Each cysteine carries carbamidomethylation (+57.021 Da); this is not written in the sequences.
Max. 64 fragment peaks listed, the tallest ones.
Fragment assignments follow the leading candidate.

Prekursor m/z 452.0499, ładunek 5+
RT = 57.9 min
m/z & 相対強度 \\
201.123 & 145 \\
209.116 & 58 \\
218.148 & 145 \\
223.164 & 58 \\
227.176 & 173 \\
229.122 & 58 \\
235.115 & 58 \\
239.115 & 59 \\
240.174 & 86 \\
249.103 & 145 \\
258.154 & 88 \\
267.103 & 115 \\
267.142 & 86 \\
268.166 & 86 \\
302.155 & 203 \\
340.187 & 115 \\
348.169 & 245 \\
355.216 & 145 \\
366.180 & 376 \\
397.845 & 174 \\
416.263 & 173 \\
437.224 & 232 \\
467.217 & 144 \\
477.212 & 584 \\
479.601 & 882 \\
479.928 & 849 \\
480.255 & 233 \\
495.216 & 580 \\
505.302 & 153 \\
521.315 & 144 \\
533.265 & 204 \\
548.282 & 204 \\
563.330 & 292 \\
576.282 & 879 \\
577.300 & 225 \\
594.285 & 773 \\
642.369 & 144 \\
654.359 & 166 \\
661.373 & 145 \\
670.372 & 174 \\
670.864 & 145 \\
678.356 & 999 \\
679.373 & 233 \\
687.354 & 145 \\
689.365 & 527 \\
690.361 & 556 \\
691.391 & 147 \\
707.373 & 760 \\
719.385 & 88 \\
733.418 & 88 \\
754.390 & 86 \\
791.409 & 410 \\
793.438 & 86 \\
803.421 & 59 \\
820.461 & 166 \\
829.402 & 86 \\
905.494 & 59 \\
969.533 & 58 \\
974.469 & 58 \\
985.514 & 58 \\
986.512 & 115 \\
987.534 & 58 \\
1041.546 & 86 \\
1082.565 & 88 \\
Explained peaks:
| m/z | ion |
|---|---|
| 218.148 | y2 +AK |
| 355.216 | y3 +H |
| 654.359 | y6 +DAL |
| 791.409 | y7 +H |
| 1041.546 | y9 +HL |
| 670.372 | y12++ +GLQ |
| 479.601 | y13+++ +P |
| 229.122 | b2 +EV |
| 366.180 | b3 +H |
| 495.216 | b4 +E |
| 594.285 | b5 +V |
| 707.373 | b6 +L |
| 820.461 | b7 +L |
| 733.418 | b13++ |
| 661.373 | y12-H2O++ |
| 348.169 | b3-H2O |
| 477.212 | b4-H2O |
| 576.282 | b5-H2O |
| 689.365 | b6-H2O |
| 793.438 | b14-NH3++ |
| 201.123 | a2 |
| 227.176 | LL internal |
| 268.166 | LPG internal |
Proposed sequence: EVHEVLLPGLQHLHDALHAK
Confidence: near certain, 99%
Modifications: none | Chemical formula: C102H162N30O28 | Monoisotopic mass: 2255.2175 Da | Error: -1.9 ppm | Share of listed intensity explained: 51% | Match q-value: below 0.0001 | Measured neutral mass: 2255.213 Da

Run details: The analysed material came from Oncorhynchus mykiss. Rainbow trout were bath-exposed to Yersinia ruckeri biotype 1 (CSF007-82) or biotype 2 (A7959-11), or mock-exposed to sterile broth, and the posterior intestinal mucosa was sampled to profile proteome changes. Pools of three fish form three biological replicates per group; these runs are the information-dependent acquisition runs at 3 days post exposure. Digested with trypsin. The spectra were recorded on TripleTOF 5600.